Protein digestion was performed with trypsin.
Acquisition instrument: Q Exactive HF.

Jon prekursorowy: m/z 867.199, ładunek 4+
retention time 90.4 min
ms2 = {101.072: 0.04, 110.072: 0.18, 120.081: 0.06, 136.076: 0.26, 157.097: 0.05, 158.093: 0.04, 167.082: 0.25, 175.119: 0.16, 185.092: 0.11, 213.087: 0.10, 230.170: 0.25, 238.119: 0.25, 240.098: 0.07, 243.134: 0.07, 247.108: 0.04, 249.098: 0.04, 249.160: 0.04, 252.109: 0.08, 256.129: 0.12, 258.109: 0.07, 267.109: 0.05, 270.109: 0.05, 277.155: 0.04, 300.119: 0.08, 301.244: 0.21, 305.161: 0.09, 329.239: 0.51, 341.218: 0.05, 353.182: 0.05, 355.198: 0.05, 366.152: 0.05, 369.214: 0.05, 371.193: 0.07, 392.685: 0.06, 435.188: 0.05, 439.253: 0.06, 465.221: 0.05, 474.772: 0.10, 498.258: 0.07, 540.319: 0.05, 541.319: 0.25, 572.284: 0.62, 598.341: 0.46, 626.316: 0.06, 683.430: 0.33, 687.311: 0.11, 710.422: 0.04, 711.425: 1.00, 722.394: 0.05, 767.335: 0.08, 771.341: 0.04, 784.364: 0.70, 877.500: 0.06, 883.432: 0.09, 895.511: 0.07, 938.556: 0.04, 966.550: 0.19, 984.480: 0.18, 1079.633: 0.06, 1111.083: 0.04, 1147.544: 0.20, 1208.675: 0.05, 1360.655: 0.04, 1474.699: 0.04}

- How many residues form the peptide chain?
  Number of residues: 28.

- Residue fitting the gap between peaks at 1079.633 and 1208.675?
  They sit 129.042 apart, and that matches glutamate (E) (residue mass 129.043).

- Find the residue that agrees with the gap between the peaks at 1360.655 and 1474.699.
  The peaks are 114.044 apart, matching asparagine (N) with residue mass 114.043.

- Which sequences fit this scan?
  [+229.1629]-VPDGLPSALEQLYLEHNNVYTVPDSYFR - confident

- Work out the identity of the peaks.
  Imm-Q at 101.072; Imm-H at 110.072; Imm-F at 120.081; Imm-Y at 136.076; int. PS-CO at 157.097; y1-NH3 at 158.093; int. PS-H2O at 167.082; y1 at 175.119; int. PS at 185.092; int. PD at 213.087; cleaved tag at 230.170; int. PSA-H2O at 238.119; int. EQ-H2O at 240.098; int. LE at 243.134; int. EH-H2O at 249.098; int. LY-CO at 249.160; int. HN at 252.109; int. PSA at 256.129; int. EQ at 258.109; int. EH at 267.109; int. PDG at 270.109; int. LY at 277.155; int. PDS at 300.119; a1 at 301.244; y2-NH3 at 305.161; b1 at 329.239; int. LEQ-H2O at 353.182; int. GLPS at 355.198; int. HNN at 366.152; int. LPSA at 369.214; int. LEQ at 371.193; y6(2+) at 392.685; int. HNNV at 465.221; int. PSALE at 498.258; b3 at 541.319; y4 at 572.284; b4 at 598.341; int. PSALEQ at 626.316; a5 at 683.430; y5 at 687.311; b5 at 711.425; y6-NH3 at 767.335; y6 at 784.364; b7-H2O at 877.500; y7 at 883.432; b7 at 895.511; a8 at 938.556; b8 at 966.550; y8 at 984.480; b9 at 1079.633; y9 at 1147.544; b10 at 1208.675; y11 at 1360.655; y12 at 1474.699

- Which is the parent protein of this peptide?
  Fibromodulin (Fmod, P50608), residues 238 to 265.

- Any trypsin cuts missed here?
  Missed cleavages: none.

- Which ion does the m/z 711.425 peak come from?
  The ion b5 gives the peak at m/z 711.425; it corresponds to the first 5 residues (VPDGL), charge 1+.